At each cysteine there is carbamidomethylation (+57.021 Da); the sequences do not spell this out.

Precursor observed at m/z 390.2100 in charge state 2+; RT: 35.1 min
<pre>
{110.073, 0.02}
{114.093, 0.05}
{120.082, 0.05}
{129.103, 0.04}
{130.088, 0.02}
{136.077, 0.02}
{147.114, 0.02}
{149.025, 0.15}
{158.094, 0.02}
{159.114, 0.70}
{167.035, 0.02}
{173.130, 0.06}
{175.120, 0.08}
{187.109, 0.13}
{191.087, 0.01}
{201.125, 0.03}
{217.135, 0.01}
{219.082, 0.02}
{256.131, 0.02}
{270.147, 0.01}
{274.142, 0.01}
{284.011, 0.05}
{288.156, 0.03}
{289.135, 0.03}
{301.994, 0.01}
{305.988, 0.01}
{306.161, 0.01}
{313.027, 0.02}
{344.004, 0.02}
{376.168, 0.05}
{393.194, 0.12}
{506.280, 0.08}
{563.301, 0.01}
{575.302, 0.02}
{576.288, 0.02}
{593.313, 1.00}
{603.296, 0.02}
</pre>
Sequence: SVSLSMR 0.99
Modifications: none | Molecular formula: C31H58N10O11S | Monoisotopic mass: 778.4007 Da | Share of listed intensity explained: 81% | Cleavages seen: 5 of 6 | Protein: BCL2/adenovirus E1B 19 kDa protein-interacting protein 3-like (BNIP3L, O60238) | Location: 164-170 | Measured neutral mass: 778.405 Da | Residues the ladder does not order: S1-V2
Ion assignments: 593.313 = y5; 159.114 = a2; 187.109 = b2; 393.194 = y3; 506.280 = y4; 175.120 = y1; 173.130 = internal SL-28; 376.168 = y3-17; 201.125 = internal SL; 289.135 = y2-17; 288.156 = y5-18^2; 576.288 = y5-17; 158.094 = y1-17; 256.131 = b3-18; 219.082 = internal SM; 575.302 = y5-18; 306.161 = y2; 191.087 = internal SM-28; 274.142 = b3

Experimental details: Taxon: Homo sapiens. Proteins were cut into peptides with trypsin. The peptide ions were fragmented by HCD.